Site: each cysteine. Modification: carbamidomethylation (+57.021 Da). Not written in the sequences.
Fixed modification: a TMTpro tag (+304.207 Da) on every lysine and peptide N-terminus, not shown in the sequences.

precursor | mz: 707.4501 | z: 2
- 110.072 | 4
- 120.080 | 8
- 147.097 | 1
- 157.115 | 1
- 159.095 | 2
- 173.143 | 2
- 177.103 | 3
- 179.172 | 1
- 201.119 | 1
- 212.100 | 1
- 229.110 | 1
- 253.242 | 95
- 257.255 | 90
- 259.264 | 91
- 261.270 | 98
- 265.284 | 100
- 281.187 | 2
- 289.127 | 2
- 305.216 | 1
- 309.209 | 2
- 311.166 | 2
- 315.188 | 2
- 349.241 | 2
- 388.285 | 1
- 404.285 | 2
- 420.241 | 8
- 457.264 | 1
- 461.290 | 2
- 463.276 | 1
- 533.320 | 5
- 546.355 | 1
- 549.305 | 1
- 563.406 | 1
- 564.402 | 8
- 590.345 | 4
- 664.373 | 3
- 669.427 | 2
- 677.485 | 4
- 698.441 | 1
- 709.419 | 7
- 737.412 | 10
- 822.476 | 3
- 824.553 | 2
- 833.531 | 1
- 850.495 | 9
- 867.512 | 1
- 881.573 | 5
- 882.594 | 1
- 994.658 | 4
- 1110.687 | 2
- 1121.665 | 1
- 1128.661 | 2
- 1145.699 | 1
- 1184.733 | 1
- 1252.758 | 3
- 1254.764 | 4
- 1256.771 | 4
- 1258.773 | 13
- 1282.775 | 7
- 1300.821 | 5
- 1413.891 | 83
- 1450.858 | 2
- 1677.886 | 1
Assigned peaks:
- 564.402: y(2) +KL
- 677.485: y(3) +I
- 824.553: y(4) +F
- 881.573: y(5) +G
- 994.658: y(6) +I
- 420.241: b(1) +D
- 533.320: b(2) +I
- 590.345: b(3) +G
- 737.412: b(4) +F
- 850.495: b(5) +I
- 709.419: a(4)
- 698.441: parent-18^2
- 1413.891: parent
- 120.080: imm F
Peptide matches: {"DIGFIKL": "favoured, 70%"}
Neutral mass: 1412.886 Da

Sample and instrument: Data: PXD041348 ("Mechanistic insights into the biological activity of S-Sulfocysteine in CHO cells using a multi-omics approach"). Species sampled: Cricetulus griseus. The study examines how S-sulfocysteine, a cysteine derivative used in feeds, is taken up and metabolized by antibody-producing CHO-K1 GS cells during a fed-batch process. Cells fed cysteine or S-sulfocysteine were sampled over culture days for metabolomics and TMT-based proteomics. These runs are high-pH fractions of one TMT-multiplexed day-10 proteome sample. Sample conditions: run type: fraction series; strain: CHO-K1 GS; material: cells; extract: tryptic peptides, high pH reversed-phase fraction; fraction: fraction 4. The peptides come from proteins digested with trypsin. Acquisition instrument: timsTOF Pro.